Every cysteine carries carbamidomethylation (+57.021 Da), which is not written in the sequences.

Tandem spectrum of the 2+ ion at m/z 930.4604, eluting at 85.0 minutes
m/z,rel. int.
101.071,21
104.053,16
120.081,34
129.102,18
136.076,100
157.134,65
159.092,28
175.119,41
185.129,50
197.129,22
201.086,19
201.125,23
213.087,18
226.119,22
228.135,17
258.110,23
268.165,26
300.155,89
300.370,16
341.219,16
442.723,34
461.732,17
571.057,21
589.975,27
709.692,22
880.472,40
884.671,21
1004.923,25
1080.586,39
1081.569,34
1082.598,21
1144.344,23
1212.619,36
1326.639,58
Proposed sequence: LADAYDMSLLFCALTR (fairly high, 90%)
Molecular formula: C82H130N20O25S2
Calculated mass: 1858.8957 Da
Precursor error: +5.6 ppm
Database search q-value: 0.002
Precursor neutral mass: 1858.906 Da
Fragment assignments:
* 136.076 = imm(Y)
* 300.155 = b3
* 157.134 = a2
* 185.129 = b2
* 175.119 = y1
* 880.472 = y7
* 1080.586 = y9
* 120.081 = imm(F)
* 258.110 = ADA internal
* 201.125 = SL internal
* 104.053 = imm(M)

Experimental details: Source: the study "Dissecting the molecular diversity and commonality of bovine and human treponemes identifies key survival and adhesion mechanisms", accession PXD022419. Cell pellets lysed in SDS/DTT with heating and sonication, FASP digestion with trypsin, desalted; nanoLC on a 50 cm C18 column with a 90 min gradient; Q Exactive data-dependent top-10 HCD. Experimental condition: material: cell pellet. Protein cleavage by trypsin. MS instrument: Q Exactive.